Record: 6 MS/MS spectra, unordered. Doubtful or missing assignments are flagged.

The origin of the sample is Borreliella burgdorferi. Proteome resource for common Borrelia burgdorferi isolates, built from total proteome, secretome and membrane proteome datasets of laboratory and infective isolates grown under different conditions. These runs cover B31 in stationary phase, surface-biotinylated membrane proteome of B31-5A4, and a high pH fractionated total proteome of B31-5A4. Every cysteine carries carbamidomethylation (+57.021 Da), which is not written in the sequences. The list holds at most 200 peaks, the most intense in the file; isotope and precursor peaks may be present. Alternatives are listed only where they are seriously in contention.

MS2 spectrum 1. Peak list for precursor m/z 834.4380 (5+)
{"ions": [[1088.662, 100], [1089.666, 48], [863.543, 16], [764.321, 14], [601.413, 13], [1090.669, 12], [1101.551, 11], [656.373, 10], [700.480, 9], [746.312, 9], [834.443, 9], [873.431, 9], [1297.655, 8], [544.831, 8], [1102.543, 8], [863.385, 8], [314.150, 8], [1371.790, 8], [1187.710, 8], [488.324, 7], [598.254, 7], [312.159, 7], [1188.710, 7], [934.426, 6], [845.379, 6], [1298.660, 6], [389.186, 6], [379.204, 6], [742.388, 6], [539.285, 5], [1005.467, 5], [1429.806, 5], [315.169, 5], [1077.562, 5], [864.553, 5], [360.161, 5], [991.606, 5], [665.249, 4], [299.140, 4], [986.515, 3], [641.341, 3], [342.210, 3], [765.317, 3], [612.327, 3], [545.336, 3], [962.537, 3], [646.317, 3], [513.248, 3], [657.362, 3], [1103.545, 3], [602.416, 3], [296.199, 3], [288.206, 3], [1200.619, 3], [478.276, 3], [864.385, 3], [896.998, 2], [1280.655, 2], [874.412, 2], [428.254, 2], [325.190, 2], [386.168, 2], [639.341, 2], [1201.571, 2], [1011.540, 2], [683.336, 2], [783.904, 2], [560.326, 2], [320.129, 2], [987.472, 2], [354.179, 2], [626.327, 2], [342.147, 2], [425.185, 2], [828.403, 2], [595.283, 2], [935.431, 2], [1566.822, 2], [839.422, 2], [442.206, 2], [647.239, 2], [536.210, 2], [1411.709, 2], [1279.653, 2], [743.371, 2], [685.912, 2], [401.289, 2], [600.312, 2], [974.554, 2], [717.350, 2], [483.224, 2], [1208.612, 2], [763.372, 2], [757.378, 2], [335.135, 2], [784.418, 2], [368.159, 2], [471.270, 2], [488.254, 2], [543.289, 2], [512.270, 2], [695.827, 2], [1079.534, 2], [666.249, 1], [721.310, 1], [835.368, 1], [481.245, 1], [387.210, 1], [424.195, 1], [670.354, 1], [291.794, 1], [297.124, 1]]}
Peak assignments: nothing assigned
Candidate peptides: no reliable match

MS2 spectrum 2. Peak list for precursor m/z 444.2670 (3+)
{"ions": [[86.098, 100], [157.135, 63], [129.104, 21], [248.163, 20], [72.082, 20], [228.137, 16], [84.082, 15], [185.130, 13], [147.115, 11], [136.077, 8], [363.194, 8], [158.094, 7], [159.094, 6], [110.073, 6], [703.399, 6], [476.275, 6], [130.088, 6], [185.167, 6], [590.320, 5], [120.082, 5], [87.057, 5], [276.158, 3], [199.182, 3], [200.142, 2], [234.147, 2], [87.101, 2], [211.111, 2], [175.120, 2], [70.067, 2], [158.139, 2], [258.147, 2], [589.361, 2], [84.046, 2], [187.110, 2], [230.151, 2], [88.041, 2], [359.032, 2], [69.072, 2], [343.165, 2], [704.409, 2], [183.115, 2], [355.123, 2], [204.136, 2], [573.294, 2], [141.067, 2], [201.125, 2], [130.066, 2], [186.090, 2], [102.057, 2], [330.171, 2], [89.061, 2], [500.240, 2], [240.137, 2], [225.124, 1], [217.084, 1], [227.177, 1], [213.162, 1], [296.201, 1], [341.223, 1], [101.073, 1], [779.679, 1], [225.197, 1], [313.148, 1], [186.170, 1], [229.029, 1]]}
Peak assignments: nothing assigned
Candidate peptides: no confident match

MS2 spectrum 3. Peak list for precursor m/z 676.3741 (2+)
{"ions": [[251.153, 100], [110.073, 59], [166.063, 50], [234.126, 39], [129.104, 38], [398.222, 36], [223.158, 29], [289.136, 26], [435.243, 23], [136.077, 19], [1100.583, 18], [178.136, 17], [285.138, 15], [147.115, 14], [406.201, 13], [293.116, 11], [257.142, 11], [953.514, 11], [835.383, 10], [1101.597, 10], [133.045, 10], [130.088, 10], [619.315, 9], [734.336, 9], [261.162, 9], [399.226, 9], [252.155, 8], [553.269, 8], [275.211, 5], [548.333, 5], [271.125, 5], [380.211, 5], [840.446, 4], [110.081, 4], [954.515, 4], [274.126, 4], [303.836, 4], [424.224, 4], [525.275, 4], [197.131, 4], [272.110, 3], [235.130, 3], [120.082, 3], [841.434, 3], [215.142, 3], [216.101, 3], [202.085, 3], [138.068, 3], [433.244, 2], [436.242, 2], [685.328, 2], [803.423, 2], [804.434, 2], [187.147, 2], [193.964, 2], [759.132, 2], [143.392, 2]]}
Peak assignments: 147.115 is y1 +K, 275.211 is y2 +K, 435.243 is y3 +C, 548.333 is y4 +I, 840.446 is y6 +YE, 953.514 is y7 +L, 1100.583 is y8 +F, 619.315 is y9 2+ +H, 251.153 is b2 +LH, 398.222 is b3 +F, 803.423 is b6 +LYE, 129.104 is y1-H2O, 130.088 is y1-NH3, 380.211 is b3-H2O, 223.158 is a2, 257.142 is internal-HF-CO, 261.162 is internal-FL, 274.126 is internal-IC, 285.138 is internal-HF, 289.136 is internal-CK, 293.116 is internal-YE, 406.201 is internal-LYE, 424.224 is internal-FLY, 553.269 is internal-FLYE, 110.073 is H immonium, 120.082 is F immonium, 133.045 is C(cam) immonium, 136.077 is Y immonium, 252.155 is b2 isotope, 399.226 is b3 isotope, 436.242 is y3 isotope, 804.434 is b6 isotope, 954.515 is y7 isotope, 1101.597 is y8 isotope
Candidate peptides: {"LHFLYEICKK selected as M+1": "99%"}
Modifications: only the fixed ones; Share of listed intensity explained: 75%

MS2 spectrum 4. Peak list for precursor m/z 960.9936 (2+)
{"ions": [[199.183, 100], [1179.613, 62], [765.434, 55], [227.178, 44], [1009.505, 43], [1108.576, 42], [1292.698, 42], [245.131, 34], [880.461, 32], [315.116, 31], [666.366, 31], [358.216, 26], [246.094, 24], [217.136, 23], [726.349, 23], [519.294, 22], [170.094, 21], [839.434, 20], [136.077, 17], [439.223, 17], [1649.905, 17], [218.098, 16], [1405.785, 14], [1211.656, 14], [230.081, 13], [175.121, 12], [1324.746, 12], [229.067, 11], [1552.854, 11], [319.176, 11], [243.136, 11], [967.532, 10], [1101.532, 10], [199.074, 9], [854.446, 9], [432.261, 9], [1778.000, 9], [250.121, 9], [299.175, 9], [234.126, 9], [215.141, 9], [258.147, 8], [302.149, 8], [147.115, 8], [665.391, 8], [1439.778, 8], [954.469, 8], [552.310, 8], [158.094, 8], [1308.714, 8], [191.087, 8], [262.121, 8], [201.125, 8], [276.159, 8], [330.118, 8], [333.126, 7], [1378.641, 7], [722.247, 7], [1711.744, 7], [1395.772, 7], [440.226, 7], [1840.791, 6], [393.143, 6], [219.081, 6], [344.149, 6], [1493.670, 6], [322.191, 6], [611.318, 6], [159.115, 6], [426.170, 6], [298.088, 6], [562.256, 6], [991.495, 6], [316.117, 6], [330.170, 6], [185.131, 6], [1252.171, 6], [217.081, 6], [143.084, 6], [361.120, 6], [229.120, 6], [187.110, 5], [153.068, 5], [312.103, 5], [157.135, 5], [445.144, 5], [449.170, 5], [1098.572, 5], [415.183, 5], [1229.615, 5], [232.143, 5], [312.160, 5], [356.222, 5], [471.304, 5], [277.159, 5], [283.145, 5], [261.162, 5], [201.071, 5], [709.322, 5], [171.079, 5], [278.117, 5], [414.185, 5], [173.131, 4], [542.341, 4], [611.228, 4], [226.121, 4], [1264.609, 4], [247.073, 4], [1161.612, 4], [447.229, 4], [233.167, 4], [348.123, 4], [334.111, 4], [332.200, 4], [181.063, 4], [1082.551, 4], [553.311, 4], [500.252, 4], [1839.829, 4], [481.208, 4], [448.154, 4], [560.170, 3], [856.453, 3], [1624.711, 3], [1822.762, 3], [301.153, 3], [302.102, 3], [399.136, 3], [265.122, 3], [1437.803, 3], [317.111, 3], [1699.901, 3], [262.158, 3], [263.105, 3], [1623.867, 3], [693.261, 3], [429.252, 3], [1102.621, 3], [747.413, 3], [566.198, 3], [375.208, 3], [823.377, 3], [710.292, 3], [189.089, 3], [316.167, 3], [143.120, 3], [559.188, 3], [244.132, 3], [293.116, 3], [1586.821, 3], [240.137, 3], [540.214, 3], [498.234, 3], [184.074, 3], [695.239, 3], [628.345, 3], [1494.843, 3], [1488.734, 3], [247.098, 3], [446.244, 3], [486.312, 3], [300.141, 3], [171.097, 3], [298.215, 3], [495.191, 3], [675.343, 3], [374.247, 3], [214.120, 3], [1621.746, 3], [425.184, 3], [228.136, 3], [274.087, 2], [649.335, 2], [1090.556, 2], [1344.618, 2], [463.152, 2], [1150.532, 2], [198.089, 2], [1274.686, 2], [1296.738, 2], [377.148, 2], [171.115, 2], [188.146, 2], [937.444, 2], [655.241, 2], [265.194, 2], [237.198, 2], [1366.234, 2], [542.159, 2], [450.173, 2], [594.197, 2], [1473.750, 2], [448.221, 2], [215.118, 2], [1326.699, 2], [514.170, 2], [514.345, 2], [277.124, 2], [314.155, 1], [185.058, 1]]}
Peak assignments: nothing assigned
Candidate peptides: no peptide assigned

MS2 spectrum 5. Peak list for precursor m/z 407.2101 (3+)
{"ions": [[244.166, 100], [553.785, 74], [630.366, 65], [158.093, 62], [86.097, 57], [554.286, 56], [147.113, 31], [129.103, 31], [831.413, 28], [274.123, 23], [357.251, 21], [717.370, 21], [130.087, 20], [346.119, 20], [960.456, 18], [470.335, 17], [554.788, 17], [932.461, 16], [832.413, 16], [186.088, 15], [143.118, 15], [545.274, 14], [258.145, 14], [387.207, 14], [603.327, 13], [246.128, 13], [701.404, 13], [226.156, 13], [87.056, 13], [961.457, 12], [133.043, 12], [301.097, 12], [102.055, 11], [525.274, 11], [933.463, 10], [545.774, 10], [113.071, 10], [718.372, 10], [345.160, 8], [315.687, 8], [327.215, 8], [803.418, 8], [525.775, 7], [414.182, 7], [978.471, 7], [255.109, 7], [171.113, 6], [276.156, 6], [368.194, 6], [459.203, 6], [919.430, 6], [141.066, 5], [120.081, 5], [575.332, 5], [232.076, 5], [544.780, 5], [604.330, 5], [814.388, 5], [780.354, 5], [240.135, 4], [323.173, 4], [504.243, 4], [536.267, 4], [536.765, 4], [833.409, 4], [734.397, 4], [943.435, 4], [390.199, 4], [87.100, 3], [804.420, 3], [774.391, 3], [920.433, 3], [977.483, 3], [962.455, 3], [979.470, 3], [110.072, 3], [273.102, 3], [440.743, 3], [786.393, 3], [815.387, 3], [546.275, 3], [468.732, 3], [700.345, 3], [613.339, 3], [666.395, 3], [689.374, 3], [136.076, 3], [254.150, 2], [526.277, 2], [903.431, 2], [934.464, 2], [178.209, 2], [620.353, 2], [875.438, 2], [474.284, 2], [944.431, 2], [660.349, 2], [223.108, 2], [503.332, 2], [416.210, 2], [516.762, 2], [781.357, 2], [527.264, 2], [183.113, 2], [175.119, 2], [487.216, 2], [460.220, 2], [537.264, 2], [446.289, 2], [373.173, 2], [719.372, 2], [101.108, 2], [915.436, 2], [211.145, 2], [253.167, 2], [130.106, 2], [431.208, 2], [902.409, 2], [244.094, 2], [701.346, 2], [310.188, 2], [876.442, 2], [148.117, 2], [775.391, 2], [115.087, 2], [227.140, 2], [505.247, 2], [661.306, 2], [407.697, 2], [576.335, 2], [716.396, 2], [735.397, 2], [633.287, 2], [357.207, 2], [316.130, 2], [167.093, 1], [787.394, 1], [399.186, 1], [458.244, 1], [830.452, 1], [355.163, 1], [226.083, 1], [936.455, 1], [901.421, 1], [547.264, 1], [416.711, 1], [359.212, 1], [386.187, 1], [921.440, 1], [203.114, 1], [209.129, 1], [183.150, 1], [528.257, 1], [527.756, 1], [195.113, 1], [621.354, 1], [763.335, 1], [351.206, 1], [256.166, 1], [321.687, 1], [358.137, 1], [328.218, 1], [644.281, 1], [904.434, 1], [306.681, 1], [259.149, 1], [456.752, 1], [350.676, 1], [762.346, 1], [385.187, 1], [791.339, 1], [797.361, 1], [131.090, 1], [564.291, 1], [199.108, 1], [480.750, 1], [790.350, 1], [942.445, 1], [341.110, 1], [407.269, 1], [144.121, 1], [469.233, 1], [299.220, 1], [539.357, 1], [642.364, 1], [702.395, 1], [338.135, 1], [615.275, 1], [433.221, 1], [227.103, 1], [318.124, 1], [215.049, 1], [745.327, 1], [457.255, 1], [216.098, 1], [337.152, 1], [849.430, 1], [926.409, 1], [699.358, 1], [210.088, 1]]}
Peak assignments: 147.113 is y1 +K, 244.166 is y2 +P, 357.251 is y3 +I, 470.335 is y4 +L, 258.145 is b2 +[Acetyl]-SK, 373.173 is b3 +D, 274.123 is b5 2+ +SS, 129.103 is y1-H2O, 130.087 is y1-NH3, 226.156 is y2-H2O, 227.140 is y2-NH3, 539.357 is y5-H2O, 240.135 is b2-H2O, 355.163 is b3-H2O, 527.756 is b10-H2O 2+, 102.055 is a1, 86.097 is L/I immonium, 101.108 is K immonium, 87.100 is L/I immonium isotope, 130.106 is y1-H2O isotope, 131.090 is y1-NH3 isotope, 148.117 is y1 isotope, 259.149 is b2 isotope, 528.257 is b10-H2O 2+ isotope
Candidate peptides: {"[Acetyl]-SKDSSDSLIPK selected as M+1": "90%"}
Modifications: acetylation on the N-terminus; Share of listed intensity explained: 28%

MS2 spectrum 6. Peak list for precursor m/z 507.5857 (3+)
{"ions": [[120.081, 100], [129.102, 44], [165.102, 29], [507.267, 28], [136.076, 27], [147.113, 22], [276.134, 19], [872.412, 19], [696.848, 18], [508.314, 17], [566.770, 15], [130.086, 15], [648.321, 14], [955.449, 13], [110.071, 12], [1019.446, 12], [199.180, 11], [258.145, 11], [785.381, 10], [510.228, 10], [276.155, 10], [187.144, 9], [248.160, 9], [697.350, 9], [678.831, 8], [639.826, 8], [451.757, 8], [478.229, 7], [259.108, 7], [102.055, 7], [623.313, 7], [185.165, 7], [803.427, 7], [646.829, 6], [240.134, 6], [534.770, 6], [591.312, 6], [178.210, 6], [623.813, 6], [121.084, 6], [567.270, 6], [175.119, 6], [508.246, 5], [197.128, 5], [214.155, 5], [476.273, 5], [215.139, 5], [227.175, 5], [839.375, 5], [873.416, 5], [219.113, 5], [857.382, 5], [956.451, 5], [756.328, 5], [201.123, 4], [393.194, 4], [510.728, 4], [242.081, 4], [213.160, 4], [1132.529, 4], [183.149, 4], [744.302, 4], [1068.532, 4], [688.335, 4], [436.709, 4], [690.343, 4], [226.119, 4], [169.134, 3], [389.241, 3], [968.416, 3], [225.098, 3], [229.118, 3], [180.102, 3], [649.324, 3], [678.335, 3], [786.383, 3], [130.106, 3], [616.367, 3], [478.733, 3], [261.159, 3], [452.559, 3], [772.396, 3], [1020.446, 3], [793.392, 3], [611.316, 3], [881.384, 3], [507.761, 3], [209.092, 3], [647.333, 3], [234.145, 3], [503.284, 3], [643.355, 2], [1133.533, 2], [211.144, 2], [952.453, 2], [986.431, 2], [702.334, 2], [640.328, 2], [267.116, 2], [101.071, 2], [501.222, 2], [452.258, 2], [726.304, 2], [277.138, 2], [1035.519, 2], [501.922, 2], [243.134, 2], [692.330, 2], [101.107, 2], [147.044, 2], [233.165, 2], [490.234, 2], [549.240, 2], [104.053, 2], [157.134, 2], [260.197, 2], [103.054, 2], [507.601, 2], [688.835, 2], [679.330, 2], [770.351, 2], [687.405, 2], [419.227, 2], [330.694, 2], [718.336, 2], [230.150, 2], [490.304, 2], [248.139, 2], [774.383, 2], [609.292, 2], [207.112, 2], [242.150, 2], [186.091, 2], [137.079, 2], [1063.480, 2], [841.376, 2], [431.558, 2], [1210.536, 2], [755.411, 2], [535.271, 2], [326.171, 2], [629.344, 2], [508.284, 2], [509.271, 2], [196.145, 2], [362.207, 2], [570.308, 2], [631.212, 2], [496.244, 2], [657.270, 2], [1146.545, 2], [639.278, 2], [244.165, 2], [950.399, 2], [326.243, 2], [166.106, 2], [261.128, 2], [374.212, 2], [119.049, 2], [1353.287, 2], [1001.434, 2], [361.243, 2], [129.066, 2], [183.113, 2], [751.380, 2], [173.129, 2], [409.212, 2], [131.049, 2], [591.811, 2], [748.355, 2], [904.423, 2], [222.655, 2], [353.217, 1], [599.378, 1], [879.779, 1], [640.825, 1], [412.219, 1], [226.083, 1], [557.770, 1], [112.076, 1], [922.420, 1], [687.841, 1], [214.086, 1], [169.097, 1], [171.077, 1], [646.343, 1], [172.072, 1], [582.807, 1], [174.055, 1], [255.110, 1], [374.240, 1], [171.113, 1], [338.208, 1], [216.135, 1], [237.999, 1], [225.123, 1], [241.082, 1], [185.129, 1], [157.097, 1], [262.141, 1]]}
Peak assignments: 147.113 is y1 +K, 276.155 is y2 +E, 389.241 is y3 +I, 476.273 is y4 +S, 648.321 is y6 +GD, 785.381 is y7 +H, 393.194 is y7 2+, 872.412 is y8 +S, 436.709 is y8 2+, 1019.446 is y9 +M[Oxidation], 510.228 is y9 2+, 276.134 is b2 +FQ, 129.102 is y1-H2O, 130.086 is y1-NH3, 258.145 is y2-H2O, 955.449 is y9-CH4SO, 1001.434 is y9-H2O, 478.229 is y9-CH4SO 2+, 501.222 is y9-H2O 2+, 1068.532 is y10-CH4SO, 678.335 is y12-H2O 2+, 259.108 is b2-NH3, 248.139 is a2, 173.129 is internal-SI-CO, 183.113 is internal-SI-H2O, 199.180 is internal-II-CO, 201.123 is internal-SI, 214.155 is internal-QI-CO, 215.139 is internal-IE-CO, 225.098 is internal-SH, 225.123 is internal-IE-H2O, 227.175 is internal-II, 242.150 is internal-QI, 243.134 is internal-IE, 261.128 is internal-IM[Oxidation], 374.212 is internal-IIM[Oxidation], 101.071 is Q immonium, 101.107 is K immonium, 102.055 is E immonium, 104.053 is M immonium, 110.071 is H immonium, 120.081 is F immonium, 121.084 is F immonium isotope, 130.106 is y1-H2O isotope, 277.138 is b2 isotope, 478.733 is y9-CH4SO 2+ isotope, 510.728 is y9 2+ isotope, 649.324 is y6 isotope, 786.383 is y7 isotope, 873.416 is y8 isotope, 956.451 is y9-CH4SO isotope, 1020.446 is y9 isotope
Candidate peptides: {"FQIIM[Oxidation]SHGDSIEK": "99%"}
Modifications: oxidation on M5; Share of listed intensity explained: 46%